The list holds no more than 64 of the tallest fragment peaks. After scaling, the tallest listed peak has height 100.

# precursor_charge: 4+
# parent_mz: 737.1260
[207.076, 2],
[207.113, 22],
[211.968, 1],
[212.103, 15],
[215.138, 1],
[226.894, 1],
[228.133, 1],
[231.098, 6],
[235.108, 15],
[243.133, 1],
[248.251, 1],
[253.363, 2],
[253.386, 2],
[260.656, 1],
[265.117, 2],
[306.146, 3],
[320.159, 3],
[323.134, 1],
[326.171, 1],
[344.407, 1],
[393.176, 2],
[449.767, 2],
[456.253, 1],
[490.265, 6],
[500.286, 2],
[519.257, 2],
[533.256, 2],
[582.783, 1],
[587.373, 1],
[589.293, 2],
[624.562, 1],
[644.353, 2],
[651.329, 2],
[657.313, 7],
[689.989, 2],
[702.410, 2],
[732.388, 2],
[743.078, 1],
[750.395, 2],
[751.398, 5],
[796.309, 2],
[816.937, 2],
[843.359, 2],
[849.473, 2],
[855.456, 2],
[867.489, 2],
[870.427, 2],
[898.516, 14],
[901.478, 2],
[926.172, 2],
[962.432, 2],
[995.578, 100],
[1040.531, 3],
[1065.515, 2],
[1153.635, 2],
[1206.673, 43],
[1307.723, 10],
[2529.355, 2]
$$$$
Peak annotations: 587.37: y5 | 702.41: y6 +D | 898.52: y8 +PV | 449.77: y8++ | 995.58: y9 +P | 1206.67: y11 +PN | 1307.72: y12 +T | 235.11: b2 +AY | 306.15: b3 +A | 393.18: b4 +S | 962.43: b9 | 843.36: b8-H2O | 207.11: a2 | 212.10: PN internal | 215.14: EL-CO internal | 231.10: TE internal | 243.13: EL internal | 265.12: YT internal
Proposed sequence: AYASYGFTTVTELAYTPNPPVDEIVVK (very likely, 90%)
Mods: none
Formula: C137H205N29O43
Explained intensity: 75%
Bonds covered: 10 of 26
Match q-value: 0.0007
Neutral mass: 2944.475 Da
Order not fixed by the main ion series: A1-Y2, Y5-T9, V10-Y15, P17-N18, P20-V21, E23-K27

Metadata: Sample origin: Nematostella vectensis. Proteins were cut into peptides with trypsin. Note that the instrument was Q Exactive. The software merged each recognised isotope cluster into one peak at charge 1.